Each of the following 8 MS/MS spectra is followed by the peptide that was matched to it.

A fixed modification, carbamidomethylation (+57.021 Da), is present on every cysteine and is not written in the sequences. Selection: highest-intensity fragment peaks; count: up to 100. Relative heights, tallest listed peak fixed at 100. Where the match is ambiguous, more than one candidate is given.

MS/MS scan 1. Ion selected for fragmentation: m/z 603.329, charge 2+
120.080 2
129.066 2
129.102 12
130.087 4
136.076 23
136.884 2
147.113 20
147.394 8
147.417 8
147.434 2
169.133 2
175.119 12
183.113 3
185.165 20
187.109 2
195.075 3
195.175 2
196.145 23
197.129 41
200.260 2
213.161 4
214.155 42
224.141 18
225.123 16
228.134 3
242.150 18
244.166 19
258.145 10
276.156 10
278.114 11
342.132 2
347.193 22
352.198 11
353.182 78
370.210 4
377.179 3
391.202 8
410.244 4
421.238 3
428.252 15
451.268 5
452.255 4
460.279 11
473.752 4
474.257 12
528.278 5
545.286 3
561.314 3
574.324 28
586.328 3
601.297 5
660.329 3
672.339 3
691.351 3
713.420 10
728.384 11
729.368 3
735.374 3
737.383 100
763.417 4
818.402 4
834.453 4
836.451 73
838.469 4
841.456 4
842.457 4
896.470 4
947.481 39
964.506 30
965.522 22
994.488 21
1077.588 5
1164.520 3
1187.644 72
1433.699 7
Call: QLQVYNLAEK
Reliability: 99%
Observed mass: 1204.643 Da
Fragment matches: [(147.113, "y1"), (276.156, "y2"), (347.193, "y3"), (460.279, "y4"), (574.324, "y5"), (737.383, "y6"), (836.451, "y7"), (964.506, "y8"), (1077.588, "y9"), (242.150, "b2"), (370.210, "b3"), (129.102, "y1-H2O"), (130.087, "y1-NH3"), (258.145, "y2-H2O"), (947.481, "y8-NH3"), (473.752, "y8-H2O 2+"), (224.141, "b2-H2O"), (225.123, "b2-NH3"), (352.198, "b3-H2O"), (353.182, "b3-NH3"), (451.268, "b4-H2O"), (452.255, "b4-NH3"), (728.384, "b6-H2O"), (729.368, "b6-NH3"), (841.456, "b7-H2O"), (214.155, "a2"), (228.134, "int(QV)"), (278.114, "int(YN)"), (136.076, "immonium Y"), (842.457, "b7-H2O isotope")]

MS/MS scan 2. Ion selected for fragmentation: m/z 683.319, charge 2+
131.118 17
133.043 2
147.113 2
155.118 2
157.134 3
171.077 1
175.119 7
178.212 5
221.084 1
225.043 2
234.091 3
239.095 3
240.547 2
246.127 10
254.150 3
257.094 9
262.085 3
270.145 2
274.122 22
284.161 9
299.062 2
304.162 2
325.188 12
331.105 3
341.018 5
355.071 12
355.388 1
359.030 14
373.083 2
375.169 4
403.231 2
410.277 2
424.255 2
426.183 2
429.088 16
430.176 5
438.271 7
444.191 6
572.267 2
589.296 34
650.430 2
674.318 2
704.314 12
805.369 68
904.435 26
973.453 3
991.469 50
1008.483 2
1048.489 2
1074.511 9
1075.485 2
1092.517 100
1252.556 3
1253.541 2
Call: LCTSVTDGEVER
Reliability: 99%
Observed mass: 1364.623 Da
Fragment matches: [(175.119, "y1"), (304.162, "y2"), (403.231, "y3"), (589.296, "y5"), (704.314, "y6"), (805.369, "y7"), (904.435, "y8"), (991.469, "y9"), (1092.517, "y10"), (1252.556, "y11"), (274.122, "b2"), (375.169, "b3"), (572.267, "y5-NH3"), (973.453, "y9-H2O"), (1074.511, "y10-H2O"), (1075.485, "y10-NH3"), (444.191, "b4-H2O"), (246.127, "a2"), (674.318, "parent-H2O 2+"), (234.091, "int(CT-CO)"), (262.085, "int(CT)"), (133.043, "immonium C(cam)")]

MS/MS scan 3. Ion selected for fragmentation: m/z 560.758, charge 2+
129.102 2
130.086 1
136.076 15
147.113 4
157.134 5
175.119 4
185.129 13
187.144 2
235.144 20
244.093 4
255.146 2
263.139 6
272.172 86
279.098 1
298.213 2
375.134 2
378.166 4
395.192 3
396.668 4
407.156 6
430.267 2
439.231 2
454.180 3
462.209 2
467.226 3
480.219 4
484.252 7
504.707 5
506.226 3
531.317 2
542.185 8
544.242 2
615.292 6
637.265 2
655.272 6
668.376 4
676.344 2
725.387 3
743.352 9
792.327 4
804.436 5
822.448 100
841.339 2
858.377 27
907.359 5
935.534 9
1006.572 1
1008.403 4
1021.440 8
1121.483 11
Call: VYDQMPDPR
Reliability: 99%
Observed mass: 1119.501 Da
Fragment matches: [(175.119, "y1"), (272.172, "y2"), (484.252, "y4"), (615.292, "y5"), (743.352, "y6"), (858.377, "y7"), (1021.440, "y8"), (263.139, "b2"), (378.166, "b3"), (506.226, "b4"), (637.265, "b5"), (255.146, "y2-NH3"), (467.226, "y4-NH3"), (235.144, "a2"), (244.093, "int(DQ)"), (279.098, "int(YD)"), (375.134, "int(DQM)"), (407.156, "int(YDQ)"), (136.076, "immonium Y")]

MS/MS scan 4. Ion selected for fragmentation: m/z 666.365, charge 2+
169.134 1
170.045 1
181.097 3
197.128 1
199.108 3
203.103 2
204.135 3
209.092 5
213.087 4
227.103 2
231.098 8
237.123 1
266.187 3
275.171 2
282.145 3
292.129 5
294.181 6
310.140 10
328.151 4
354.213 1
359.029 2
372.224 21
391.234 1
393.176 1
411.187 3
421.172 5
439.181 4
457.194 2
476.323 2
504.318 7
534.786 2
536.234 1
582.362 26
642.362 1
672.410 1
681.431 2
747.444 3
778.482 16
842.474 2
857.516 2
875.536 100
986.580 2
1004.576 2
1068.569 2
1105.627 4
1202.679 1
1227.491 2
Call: EPTEPPVPLPAGK
Reliability: 99%
Observed mass: 1330.715 Da
Fragment matches: [(204.135, "y2"), (275.171, "y3"), (372.224, "y4"), (582.362, "y6"), (681.431, "y7"), (778.482, "y8"), (875.536, "y9"), (1004.576, "y10"), (1105.627, "y11"), (1202.679, "y12"), (227.103, "b2"), (328.151, "b3"), (457.194, "b4"), (354.213, "y4-H2O"), (209.092, "b2-H2O"), (310.140, "b3-H2O"), (439.181, "b4-H2O"), (536.234, "b5-H2O"), (199.108, "a2"), (169.134, "int(PV-CO)"), (197.128, "int(PV)"), (203.103, "int(TE-CO)"), (213.087, "int(TE-H2O)"), (231.098, "int(TE)"), (294.181, "int(PPV)"), (391.234, "int(PPVP)"), (504.318, "int(PPVPL)")]

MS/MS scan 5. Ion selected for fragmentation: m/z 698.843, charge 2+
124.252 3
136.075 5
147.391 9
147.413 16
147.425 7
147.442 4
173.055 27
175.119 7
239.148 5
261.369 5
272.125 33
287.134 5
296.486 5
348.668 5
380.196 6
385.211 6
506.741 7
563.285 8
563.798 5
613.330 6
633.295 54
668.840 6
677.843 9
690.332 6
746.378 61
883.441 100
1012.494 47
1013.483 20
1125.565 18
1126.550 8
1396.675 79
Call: AAELLEHQSENR
Reliability: 85%
Observed mass: 1395.671 Da
Fragment matches: [(175.119, "y1"), (633.295, "y5"), (1012.494, "y8"), (506.741, "y8 2+"), (1125.565, "y9"), (563.285, "y9 2+"), (272.125, "b3"), (385.211, "b4"), (746.378, "b7-H2O"), (690.332, "parent-NH3 2+"), (1396.675, "parent"), (380.196, "int(LEH)")]

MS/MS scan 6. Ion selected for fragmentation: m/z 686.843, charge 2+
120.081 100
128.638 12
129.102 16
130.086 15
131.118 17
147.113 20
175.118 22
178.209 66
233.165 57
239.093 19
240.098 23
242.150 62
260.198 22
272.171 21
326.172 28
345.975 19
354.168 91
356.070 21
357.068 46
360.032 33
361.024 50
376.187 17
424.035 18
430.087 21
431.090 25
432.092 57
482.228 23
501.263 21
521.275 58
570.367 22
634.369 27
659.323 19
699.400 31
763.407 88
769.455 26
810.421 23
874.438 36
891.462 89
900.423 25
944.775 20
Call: (-17.03)-QELQQELNM(+15.99)LK
Reliability: 99%
Observed mass: 1371.671 Da
Fragment matches: [(147.113, "y1"), (260.198, "y2"), (521.275, "y4"), (634.369, "y5"), (763.407, "y6"), (891.462, "y7"), (354.168, "b3"), (482.228, "b4"), (129.102, "y1-H2O"), (130.086, "y1-NH3"), (570.367, "y5-CH4SO"), (874.438, "y7-NH3"), (501.263, "y8-H2O 2+"), (326.172, "a3")]

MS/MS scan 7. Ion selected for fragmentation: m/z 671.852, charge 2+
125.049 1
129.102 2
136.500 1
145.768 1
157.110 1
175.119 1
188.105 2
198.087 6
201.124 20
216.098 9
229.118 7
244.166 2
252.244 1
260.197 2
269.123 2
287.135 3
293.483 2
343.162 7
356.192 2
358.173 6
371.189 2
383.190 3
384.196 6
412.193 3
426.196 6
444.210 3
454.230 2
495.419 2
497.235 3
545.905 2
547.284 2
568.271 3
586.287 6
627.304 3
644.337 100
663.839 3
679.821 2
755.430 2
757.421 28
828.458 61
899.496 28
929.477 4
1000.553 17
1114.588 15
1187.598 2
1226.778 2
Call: DINTAALPSSPTR
Reliability: 99%
Observed mass: 1341.689 Da
Fragment matches: [(175.119, "y1"), (547.284, "y5"), (644.337, "y6"), (757.421, "y7"), (828.458, "y8"), (899.496, "y9"), (1000.553, "y10"), (1114.588, "y11"), (229.118, "b2"), (343.162, "b3"), (444.210, "b4"), (586.287, "b6"), (157.110, "y1-H2O"), (356.192, "y3-NH3"), (627.304, "y6-NH3"), (426.196, "b4-H2O"), (497.235, "b5-H2O"), (568.271, "b6-H2O"), (201.124, "a2"), (188.105, "int(NT-CO)"), (198.087, "int(NT-H2O)"), (216.098, "int(NT)"), (269.123, "int(NTA-H2O)"), (287.135, "int(NTA)"), (358.173, "int(NTAA)")]

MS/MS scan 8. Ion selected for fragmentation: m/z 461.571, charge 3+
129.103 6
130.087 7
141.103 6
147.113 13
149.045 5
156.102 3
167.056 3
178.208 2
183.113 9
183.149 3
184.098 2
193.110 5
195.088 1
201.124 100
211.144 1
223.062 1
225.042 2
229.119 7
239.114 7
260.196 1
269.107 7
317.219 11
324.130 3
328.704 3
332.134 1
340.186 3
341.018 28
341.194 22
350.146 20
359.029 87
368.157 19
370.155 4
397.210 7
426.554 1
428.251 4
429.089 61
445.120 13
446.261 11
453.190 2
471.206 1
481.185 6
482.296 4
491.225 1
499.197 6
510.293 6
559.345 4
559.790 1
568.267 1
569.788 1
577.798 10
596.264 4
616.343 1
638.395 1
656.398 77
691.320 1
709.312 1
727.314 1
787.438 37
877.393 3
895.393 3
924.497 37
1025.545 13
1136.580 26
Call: DLETHMPLEGIK
Reliability: 99%
Observed mass: 1381.691 Da
Fragment matches: [(147.113, "y1"), (260.196, "y2"), (317.219, "y3"), (446.261, "y4"), (559.345, "y5"), (656.398, "y6"), (328.704, "y6 2+"), (787.438, "y7"), (924.497, "y8"), (1025.545, "y9"), (577.798, "y10 2+"), (229.119, "b2"), (596.264, "b5"), (727.314, "b6"), (129.103, "y1-H2O"), (130.087, "y1-NH3"), (428.251, "y4-H2O"), (1136.580, "y10-H2O"), (201.124, "a2"), (183.149, "int(PL-CO)"), (211.144, "int(PL)"), (239.114, "int(TH)"), (269.107, "int(HM)"), (340.186, "int(PLE)"), (350.146, "int(ETH-H2O)"), (368.157, "int(ETH)"), (370.155, "int(THM)"), (397.210, "int(PLEG)"), (499.197, "int(ETHM)"), (510.293, "int(PLEGI)")]

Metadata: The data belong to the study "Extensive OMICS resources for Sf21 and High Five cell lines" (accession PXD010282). Organisms in this study: Spodoptera frugiperda and Trichoplusia ni. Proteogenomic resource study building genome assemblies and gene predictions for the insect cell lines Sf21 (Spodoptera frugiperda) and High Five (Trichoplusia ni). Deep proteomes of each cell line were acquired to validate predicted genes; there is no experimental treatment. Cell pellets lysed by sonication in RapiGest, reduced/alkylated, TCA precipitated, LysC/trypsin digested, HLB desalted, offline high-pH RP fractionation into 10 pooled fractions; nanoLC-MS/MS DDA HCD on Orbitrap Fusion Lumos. Cleaved with trypsin. Fragment peaks have been charge-reduced to 1+ wherever their charge could be determined.